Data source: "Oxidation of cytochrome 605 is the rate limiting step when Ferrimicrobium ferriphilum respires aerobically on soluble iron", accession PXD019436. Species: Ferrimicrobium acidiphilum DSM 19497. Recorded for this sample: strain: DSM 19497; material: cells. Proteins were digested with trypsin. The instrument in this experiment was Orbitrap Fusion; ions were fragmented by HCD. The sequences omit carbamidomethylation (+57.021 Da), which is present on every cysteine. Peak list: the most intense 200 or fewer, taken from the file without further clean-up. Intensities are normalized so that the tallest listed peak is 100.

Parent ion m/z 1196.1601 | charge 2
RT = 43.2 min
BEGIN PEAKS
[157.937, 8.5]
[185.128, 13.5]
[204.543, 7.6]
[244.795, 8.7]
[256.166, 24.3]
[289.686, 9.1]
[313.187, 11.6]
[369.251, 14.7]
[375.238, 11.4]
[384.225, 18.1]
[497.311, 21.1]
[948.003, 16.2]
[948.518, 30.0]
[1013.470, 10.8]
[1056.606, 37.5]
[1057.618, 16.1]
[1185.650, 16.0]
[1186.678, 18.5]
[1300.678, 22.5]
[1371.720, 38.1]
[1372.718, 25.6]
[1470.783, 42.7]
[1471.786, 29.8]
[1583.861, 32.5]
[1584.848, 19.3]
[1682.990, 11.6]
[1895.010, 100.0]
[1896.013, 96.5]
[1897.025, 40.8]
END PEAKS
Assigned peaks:
ion	m/z
b2	185.128
b3	256.166
int ALQ	313.187
b4	369.251
y3	375.238
b5	497.311
y18++	948.003
y10	1056.606
y10 13C	1057.618
y11	1185.650
y12	1300.678
y13	1371.720
y13 13C	1372.718
y14	1470.783
y14 13C	1471.786
y15	1583.861
y18	1895.010
y18 13C	1896.013
y18 13C2	1897.025
Leading candidate: ALALQPDVIVADEPVSALDVSIR [0.99]
Mods: none
Theoretical neutral mass: 2390.3057 Da
Backbone bonds with an ion: 11 of 22
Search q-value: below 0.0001
From protein: Glutathione import ATP-binding protein GsiA (gsiA2, A0A0D8FYC1)
Organism: Ferrimicrobium acidiphilum
Measured neutral mass: 2390.306 Da